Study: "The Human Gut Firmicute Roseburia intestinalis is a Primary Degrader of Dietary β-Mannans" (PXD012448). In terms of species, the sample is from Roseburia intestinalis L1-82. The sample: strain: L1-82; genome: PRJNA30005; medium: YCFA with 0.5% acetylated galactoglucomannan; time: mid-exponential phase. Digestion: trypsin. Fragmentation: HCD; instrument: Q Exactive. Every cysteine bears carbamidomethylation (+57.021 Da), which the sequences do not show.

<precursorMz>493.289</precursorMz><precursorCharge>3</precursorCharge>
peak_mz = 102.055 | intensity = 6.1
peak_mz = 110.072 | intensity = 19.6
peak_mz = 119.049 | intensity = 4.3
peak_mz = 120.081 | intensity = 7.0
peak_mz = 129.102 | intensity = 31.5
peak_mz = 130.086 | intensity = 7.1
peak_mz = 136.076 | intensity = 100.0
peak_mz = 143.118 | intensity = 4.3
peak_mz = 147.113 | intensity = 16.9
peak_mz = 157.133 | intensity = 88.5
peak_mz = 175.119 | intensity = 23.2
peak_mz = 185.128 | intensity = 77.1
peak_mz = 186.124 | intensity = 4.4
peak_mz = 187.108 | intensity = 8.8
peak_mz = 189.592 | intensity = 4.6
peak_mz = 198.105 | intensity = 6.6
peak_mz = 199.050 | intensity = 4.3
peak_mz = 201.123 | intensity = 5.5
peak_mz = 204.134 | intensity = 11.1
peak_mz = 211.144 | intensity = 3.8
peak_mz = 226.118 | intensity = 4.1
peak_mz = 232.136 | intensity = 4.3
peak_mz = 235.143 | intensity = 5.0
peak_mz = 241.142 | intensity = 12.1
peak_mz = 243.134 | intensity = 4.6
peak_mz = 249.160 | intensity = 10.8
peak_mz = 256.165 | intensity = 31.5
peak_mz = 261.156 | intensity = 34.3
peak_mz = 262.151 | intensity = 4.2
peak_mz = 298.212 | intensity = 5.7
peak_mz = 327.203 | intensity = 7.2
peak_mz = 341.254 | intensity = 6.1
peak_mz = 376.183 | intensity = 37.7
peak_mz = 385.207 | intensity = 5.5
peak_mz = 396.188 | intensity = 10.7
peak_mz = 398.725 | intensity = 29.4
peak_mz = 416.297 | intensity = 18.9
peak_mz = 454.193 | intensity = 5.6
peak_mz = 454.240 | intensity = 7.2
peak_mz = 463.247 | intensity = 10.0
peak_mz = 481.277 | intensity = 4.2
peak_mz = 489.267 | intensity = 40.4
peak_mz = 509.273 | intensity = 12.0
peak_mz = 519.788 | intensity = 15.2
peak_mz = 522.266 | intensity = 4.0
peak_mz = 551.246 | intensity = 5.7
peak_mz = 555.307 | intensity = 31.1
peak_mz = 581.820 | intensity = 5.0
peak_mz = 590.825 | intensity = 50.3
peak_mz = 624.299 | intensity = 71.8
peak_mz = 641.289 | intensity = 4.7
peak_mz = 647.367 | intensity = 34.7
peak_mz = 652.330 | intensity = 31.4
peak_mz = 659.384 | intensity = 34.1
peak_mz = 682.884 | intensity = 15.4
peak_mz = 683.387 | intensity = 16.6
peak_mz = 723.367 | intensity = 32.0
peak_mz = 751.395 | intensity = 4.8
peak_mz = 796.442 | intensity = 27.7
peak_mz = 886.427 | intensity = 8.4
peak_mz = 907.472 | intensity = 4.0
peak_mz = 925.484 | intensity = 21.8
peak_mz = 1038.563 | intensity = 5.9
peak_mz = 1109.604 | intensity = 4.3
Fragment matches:
175.119,y(1)
416.297,y(3)
659.384,y(6)
796.442,y(7)
398.725,y(7)^2+
925.484,y(8)
463.247,y(8)^2+
1038.563,y(9)
519.788,y(9)^2+
1109.604,y(10)
555.307,y(10)^2+
590.825,y(11)^2+
647.367,y(12)^2+
682.884,y(13)^2+
185.128,b(2)
298.212,b(3)
907.472,y(8)-H2O
454.240,y(8)-H2O^2+
581.820,y(11)-H2O^2+
157.133,a(2)
243.134,int(IE)
256.165,int(AIA)
327.203,int(AIAA)
385.207,int(AAIE)
102.055,Imm-E
110.072,Imm-H
683.387,y(13)^2+ isotope
Ranked matches:
* LAIAAIEHGADKIR | very strong, 99%
PTMs: none | Chemical formula: C65H112N20O19 | Calculated mass: 1476.8413 Da | Intensity explained: 51% | Cleavages seen: 10 of 13 | Organism: Roseburia intestinalis | Neutral mass: 1476.845 Da | Residues the ladder does not order: G9-D11, K12-I13